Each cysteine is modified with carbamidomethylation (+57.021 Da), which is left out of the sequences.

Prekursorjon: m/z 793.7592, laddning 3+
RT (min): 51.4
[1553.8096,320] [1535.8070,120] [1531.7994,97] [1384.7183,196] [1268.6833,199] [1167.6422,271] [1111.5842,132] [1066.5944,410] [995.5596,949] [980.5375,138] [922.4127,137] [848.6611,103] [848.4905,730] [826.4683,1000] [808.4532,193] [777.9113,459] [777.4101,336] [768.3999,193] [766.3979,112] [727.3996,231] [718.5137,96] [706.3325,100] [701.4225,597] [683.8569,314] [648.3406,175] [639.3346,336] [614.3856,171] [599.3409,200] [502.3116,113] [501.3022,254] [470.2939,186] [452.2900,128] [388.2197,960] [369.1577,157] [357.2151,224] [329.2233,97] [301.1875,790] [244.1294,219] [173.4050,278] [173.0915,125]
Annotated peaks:
301.1875,y3 +PGK
388.2197,y4 +S
501.3022,y5 +L
614.3856,y6 +I
701.4225,y7 +S
848.4905,y8 +F
995.5596,y9 +F
1066.5944,y10 +A
1167.6422,y11 +T
1268.6833,y12 +T
1553.8096,y15 +PGM
777.4101,y15++
173.0915,b2 +TA
244.1294,b3 +A
357.2151,b4 +L
470.2939,b5 +L
599.3409,b6 +E
727.3996,b7 +Q
826.4683,b8 +V
980.5375,b10 +PG
1111.5842,b11 +M
1384.7183,b14 +TTA
1531.7994,b15 +F
1535.8070,y15-H2O
768.3999,y15-H2O++
452.2900,b5-H2O
808.4532,b8-H2O
777.9113,y15++ 13C
Proposed sequence: TAALLEQVPGMTTAFFSILSPGK - confident, 99%
PTMs: none
Precursor mass error: +0.1 ppm
Matched intensity: 83%
From protein: Aspartyl/asparaginyl beta-hydroxylase (FEAC_21390, A0A0D8FS92)
Location: 134-156
Organism: Ferrimicrobium acidiphilum
Precursor neutral mass: 2378.256 Da
Stretches of unproven order: T1-A2, P9-G10, P21-K23

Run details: Sample source (organism): Ferrimicrobium acidiphilum DSM 19497. Sample details: strain: DSM 19497; material: cells. Protein cleavage by trypsin. Spectra from Orbitrap Fusion, fragmentation method HCD.